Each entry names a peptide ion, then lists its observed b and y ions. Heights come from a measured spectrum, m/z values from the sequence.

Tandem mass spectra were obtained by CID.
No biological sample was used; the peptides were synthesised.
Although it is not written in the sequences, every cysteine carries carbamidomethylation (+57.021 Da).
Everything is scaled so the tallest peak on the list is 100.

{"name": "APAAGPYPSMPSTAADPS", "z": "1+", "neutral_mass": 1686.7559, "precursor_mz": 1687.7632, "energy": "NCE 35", "mz": [628.309, 648.284, 725.362, 745.336, 812.394, 876.377, 943.434, 963.409, 1040.487, 1060.462, 1127.519, 1223.525, 1228.567, 1299.604, 1320.578, 1370.641, 1377.599, 1448.636, 1485.668, 1519.673, 1582.721, 1616.726], "intensity": [2, 1, 1, 4, 2, 1, 22, 1, 1, 13, 2, 1, 4, 7, 5, 8, 11, 4, 100, 3, 1, 1], "assignment": ["b7", "y7", "b8", "y8", "b9", "y9", "b10", "y10", "b11", "y11", "b12", "y12", "b13", "b14", "y13", "b15", "y14", "y15", "b16", "y16", "b17", "y17"]}

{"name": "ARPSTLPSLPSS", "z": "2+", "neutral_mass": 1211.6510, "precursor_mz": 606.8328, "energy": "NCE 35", "mz": [193.082, 228.146, 290.135, 325.198, 362.211, 403.219, 405.727, 412.230, 462.269, 490.251, 510.795, 513.278, 554.311, 571.314, 587.304, 626.362, 700.388, 723.415, 801.435, 810.447, 888.467, 923.531, 985.520, 1020.584, 1107.616], "intensity": [1, 3, 41, 1, 1, 2, 1, 1, 7, 1, 9, 2, 12, 1, 31, 38, 2, 1, 1, 3, 1, 100, 11, 1, 1], "assignment": ["y2", "b2", "y3", "b3", "b7++", "y4", "b8++", "b4", "b9++", "y5", "b10++", "b5", "b11++", "y11++", "y6", "b6", "y7", "b7", "y8", "b8", "y9", "b9", "y10", "b10", "b11"]}

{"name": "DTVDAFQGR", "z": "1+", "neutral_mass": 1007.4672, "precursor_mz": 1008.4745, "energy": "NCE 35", "mz": [316.150, 360.199, 431.177, 502.214, 507.267, 578.305, 649.283, 693.331, 777.341, 792.400, 834.363, 893.448], "intensity": [1, 1, 1, 2, 3, 100, 2, 2, 1, 2, 1, 84], "assignment": ["b3", "y3", "b4", "b5", "y4", "y5", "b6", "y6", "b7", "y7", "b8", "y8"]}

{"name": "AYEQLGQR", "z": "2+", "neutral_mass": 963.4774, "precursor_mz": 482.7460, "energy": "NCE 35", "mz": [175.119, 235.108, 237.145, 301.174, 303.178, 360.199, 364.150, 365.696, 447.227, 473.283, 492.209, 601.342, 605.293, 662.314, 730.384, 790.373, 893.448], "intensity": [10, 40, 1, 1, 14, 100, 17, 21, 17, 51, 7, 54, 53, 10, 85, 10, 1], "assignment": ["y1", "b2", "y4++", "y5++", "y2", "y3", "b3", "y6++", "y7++", "y4", "b4", "y5", "b5", "b6", "y6", "b7", "y7"]}

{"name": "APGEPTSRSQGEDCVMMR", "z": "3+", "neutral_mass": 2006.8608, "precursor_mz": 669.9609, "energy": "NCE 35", "mz": [226.119, 306.159, 355.161, 398.701, 406.167, 437.200, 442.217, 452.214, 470.688, 499.199, 506.246, 536.268, 553.262, 563.228, 599.278, 606.744, 640.294, 656.792, 684.794, 696.299, 728.310, 736.807, 778.834, 786.341, 796.395, 811.326, 827.361, 851.862, 883.427, 891.882, 917.382, 920.393, 940.369, 968.919, 997.390, 1011.485, 1068.507, 1125.449, 1212.481], "intensity": [1, 1, 8, 1, 1, 1, 10, 1, 1, 1, 1, 1, 1, 1, 1, 1, 4, 1, 1, 3, 2, 1, 2, 1, 1, 2, 100, 1, 1, 4, 1, 29, 1, 2, 1, 1, 1, 1, 1], "assignment": ["b3", "y2", "b4", "b8++", "y6++", "y3", "b9++", "b5", "y7++", "y8++", "b10++", "y4", "b6", "y9++", "b12++", "y10++", "b7", "b13++", "y11++", "y5", "y12++", "b14++", "y13++", "b15++", "b8", "y6", "y14++", "b16++", "b9", "y15++", "b17++", "y16++", "y7", "y17++", "y8", "b10", "b11", "y9", "y10"]}

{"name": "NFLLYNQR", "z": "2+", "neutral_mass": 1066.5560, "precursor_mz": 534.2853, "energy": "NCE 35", "mz": [175.119, 262.119, 303.178, 347.188, 375.203, 403.730, 417.220, 477.264, 488.287, 580.284, 651.350, 693.368, 765.393, 806.452, 893.452, 953.520], "intensity": [5, 35, 4, 6, 76, 5, 26, 8, 52, 100, 14, 98, 3, 99, 3, 1], "assignment": ["y1", "b2", "y2", "y5++", "b3", "y6++", "y3", "y7++", "b4", "y4", "b5", "y5", "b6", "y6", "b7", "y7"]}